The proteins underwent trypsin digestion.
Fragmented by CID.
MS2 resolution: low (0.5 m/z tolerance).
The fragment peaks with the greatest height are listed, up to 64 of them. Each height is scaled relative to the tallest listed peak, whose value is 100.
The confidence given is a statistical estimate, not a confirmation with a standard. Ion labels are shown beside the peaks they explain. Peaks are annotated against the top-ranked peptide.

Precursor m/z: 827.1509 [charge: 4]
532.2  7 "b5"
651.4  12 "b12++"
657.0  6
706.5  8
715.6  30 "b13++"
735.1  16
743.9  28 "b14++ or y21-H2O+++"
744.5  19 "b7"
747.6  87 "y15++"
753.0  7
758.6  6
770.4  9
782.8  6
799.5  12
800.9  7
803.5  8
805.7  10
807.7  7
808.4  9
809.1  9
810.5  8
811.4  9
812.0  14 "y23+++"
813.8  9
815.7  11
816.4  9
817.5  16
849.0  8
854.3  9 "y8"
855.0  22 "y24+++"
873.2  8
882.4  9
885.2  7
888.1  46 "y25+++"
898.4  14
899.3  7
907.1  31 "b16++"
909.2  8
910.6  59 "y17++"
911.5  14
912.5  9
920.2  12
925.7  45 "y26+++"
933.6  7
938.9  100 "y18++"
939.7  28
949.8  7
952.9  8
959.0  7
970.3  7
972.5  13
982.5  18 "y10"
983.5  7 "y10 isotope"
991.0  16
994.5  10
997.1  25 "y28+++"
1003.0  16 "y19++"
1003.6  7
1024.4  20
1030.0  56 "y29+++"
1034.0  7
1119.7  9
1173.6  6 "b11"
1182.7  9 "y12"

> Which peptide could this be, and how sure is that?
SMVDVLVEDANKQGYYPDVTVAGDEVAHGAR (confidence 0.99)